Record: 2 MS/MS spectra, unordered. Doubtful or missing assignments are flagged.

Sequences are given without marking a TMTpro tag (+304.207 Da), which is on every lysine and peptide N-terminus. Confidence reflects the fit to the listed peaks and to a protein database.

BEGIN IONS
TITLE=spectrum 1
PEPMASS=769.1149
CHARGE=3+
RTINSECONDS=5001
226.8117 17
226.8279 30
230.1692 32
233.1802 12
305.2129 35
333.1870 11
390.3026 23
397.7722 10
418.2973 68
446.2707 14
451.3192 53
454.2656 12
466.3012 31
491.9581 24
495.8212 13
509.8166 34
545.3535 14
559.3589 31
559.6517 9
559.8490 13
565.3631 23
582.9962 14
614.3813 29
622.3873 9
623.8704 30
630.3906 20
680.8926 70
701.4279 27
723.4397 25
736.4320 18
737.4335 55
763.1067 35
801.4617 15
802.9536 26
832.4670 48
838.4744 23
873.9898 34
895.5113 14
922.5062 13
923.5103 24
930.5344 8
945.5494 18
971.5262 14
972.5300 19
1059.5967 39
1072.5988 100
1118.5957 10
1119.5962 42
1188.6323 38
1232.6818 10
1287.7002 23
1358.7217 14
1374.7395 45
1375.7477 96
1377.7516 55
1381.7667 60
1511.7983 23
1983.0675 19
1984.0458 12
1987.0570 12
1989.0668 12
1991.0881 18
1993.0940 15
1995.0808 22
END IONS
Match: GKHSVENIMAAILASR [50%]; GKHSVENLMAAILASR [50%]
The sequence fits with Ile and with Leu.
Measured neutral mass: 2304.323 Da
What each peak is for the leading candidate:
333.1870 → y3
446.2707 → y4
559.3589 → y5
630.3906 → y6
701.4279 → y7
832.4670 → y8
945.5494 → y9
1059.5967 → y10
1188.6323 → y11
1287.7002 → y12
1374.7395 → y13
1511.7983 → y14
397.7722 → b2++
466.3012 → b3++
509.8166 → b4++
623.8704 → b6++
680.8926 → b7++
737.4335 → b8++
802.9536 → b9++
838.4744 → b10++
873.9898 → b11++
930.5344 → b12++
763.1067 → parent-H2O+++
305.2129 → cleaved tag
Likely interfering peptide: IFGNWYK, charge 2, m/z 768.45; its peaks: y1 451.3192, b2 565.3631, y2 614.3813, b3 622.3873, b4 736.4320, b5 922.5062, y5 971.5262, y6 1118.5957

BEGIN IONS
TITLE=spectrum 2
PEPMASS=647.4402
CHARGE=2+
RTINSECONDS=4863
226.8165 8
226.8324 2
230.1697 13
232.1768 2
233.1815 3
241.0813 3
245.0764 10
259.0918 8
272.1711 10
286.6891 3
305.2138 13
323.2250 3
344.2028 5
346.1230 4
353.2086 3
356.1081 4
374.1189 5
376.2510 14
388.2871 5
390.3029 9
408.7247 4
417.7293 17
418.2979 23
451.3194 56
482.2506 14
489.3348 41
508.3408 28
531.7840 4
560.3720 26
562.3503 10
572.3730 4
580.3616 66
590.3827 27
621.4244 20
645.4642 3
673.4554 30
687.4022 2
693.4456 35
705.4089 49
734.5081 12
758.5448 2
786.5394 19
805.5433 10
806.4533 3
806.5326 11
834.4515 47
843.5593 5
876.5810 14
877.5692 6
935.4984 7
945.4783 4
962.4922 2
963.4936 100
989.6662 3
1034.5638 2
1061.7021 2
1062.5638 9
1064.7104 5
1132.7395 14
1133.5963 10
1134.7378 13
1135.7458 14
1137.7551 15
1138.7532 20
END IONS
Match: LAALIGK [60%]; IAAIIGK [35%]
The sequence fits with Ile and with Leu.
Measured neutral mass: 1292.866 Da
What each peak is for the leading candidate:
451.3194 → y1
508.3408 → y2
621.4244 → y3
734.5081 → y4
805.5433 → y5
876.5810 → y6
418.2979 → b1
489.3348 → b2
560.3720 → b3
673.4554 → b4
786.5394 → b5
843.5593 → b6
390.3029 → a1
645.4642 → a4
758.5448 → a5
305.2138 → cleaved tag
Likely interfering peptide: ALTDEEVALLEK, charge 3, m/z 647.05; its peaks: y2 580.3616, b3 590.3827, y3 693.4456, b4 705.4089, y4 806.5326, b5 834.4515, y5 877.5692, b6 963.4936, b7 1062.5638, b8 1133.5963

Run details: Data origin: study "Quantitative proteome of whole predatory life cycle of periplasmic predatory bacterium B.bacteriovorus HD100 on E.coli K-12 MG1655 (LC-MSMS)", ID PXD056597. organism=Bdellovibrio bacteriovorus HD100. Conditions of this sample: strain: HD100 and K-12 MG1655; material: cell pellet; genotype: wild type; medium: Ca/HEPES buffer. Proteolysis was carried out with trypsin. Tandem mass spectra were obtained on Orbitrap Fusion Lumos.